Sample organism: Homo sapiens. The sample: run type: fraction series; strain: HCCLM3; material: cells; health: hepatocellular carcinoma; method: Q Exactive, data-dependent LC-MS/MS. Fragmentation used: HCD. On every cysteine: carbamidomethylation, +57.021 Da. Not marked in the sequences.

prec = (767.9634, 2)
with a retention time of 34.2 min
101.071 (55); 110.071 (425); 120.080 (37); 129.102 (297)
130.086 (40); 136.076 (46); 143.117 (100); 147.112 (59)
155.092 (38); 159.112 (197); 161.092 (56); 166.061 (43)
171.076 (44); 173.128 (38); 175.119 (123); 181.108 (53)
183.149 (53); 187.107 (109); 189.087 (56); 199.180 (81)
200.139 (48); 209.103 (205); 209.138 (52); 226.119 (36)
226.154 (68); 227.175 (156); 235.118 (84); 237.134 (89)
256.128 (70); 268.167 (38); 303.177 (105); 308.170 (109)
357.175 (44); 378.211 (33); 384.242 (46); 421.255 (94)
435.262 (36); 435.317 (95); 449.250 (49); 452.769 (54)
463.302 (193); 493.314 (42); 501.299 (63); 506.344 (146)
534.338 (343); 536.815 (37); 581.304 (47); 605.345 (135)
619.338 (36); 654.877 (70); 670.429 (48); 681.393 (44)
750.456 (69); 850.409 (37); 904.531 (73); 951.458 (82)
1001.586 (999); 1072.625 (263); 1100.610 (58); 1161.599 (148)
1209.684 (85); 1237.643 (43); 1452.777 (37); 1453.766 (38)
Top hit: ILVHAPHPPLSVVR
Est. probability: 99%
Mods: none | Monoisotopic mass: 1533.9144 Da | Source protein: Ras GTPase-activating-like protein IQGAP3 (IQGAP3, Q86VI3) | Residues: 842-855 | Measured neutral mass: 1533.912 Da
Peak labels: imm. H 110.07, internal SV-CO 159.11, y1 175.12, internal HA-CO 181.11, internal SV 187.11, a2 199.18, internal HA 209.10, internal VH-CO 209.14, b2 227.18, internal PH 235.12, internal VH 237.13, internal VHA 308.17, y7^2 384.24, internal LVHA 421.26, y8^2 452.77, b4 463.30, y9^2 501.30, a5 506.34, b5 534.34, y10^2 536.82, y11^2 605.35, y12^2 654.88, y6 670.43, y8 904.53, y9 1001.59, y10 1072.63, y11 1209.68